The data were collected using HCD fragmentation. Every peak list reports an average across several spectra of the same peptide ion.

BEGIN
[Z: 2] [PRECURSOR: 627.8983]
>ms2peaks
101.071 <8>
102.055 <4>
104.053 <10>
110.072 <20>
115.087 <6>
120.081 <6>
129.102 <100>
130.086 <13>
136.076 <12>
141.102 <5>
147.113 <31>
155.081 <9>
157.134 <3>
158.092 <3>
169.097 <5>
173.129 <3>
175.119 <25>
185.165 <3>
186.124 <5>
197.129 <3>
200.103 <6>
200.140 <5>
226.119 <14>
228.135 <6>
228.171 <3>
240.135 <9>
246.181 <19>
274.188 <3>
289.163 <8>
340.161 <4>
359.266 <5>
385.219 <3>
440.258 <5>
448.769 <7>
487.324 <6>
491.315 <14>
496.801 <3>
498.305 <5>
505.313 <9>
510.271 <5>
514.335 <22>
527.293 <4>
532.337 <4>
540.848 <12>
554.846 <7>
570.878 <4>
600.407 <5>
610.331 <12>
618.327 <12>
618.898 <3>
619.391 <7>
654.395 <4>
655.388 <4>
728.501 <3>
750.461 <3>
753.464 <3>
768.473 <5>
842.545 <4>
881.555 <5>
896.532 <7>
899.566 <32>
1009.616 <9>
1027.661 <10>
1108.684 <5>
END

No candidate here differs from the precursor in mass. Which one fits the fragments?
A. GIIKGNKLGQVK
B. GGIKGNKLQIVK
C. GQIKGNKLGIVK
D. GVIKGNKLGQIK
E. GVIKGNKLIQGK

Pick B, GGIKGNKLQIVK. Tally of matched b and y ions: 7 for A, 21 for B, 9 for C, 4 for D and 3 for E.

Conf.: 0.99
Ion assignments: 129.10 is y1-H2O, 899.57 is y8, 147.11 is y1, 514.34 is y9++, 246.18 is y2, 130.09 is y1-NH3, 1027.66 is y9, 1009.62 is b10, 505.31 is b10++, 101.07 is imm(Q), 896.53 is b9, 619.39 is prec-NH3++, 554.85 is b11++, 448.77 is b9++, 228.14 is b3, 487.32 is y4, 768.47 is b8, 359.27 is y3, 510.27 is b6-NH3, 1108.68 is b11, 200.14 is a3, 440.26 is b9-NH3++, 186.12 is internal KG, 600.41 is y5, 527.29 is b6, 842.55 is y7, 570.88 is y10++, 655.39 is b7, 618.90 is prec-H2O++, 496.80 is b10-NH3++, 228.17 is y2-H2O, 750.46 is b8-H2O, 728.50 is y6